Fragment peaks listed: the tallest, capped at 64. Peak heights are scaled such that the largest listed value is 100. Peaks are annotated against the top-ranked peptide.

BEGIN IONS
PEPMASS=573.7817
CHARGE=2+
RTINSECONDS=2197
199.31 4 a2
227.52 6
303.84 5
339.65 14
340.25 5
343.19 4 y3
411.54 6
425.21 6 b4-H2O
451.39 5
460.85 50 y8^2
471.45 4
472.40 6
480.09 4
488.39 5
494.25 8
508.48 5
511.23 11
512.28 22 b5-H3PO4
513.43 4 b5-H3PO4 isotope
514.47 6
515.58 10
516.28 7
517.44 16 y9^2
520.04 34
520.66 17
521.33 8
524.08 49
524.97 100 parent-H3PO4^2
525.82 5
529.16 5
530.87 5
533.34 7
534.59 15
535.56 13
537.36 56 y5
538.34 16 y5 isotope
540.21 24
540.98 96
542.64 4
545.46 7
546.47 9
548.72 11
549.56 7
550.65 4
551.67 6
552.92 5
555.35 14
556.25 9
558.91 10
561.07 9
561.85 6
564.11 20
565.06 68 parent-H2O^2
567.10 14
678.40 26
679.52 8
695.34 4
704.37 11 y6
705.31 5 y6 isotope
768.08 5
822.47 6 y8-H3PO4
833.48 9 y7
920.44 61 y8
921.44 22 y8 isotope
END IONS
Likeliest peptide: ILSES[Phospho]PPPAR
Posterior probability: 98%
Modified residues: phosphorylation on S5 | Calculated monoisotopic mass: 1145.5482 Da | Precursor error: +0.6 ppm | Cleavages seen: 6 of 9 | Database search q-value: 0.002 | From protein: Tripartite motif-containing protein 72 (Trim72, Q1XH17) | Position in protein: 251-260

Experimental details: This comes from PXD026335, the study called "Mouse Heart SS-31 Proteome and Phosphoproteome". Origin (species): Mus musculus. Sample details: material: heart; extract: phosphopeptide enrichment (Fe-IMAC); method: LTQ Orbitrap Velos, CID ion trap MS/MS. Protease: trypsin. The experiment used CID for fragmentation. The fragment scans are low resolution (about ±0.5 m/z).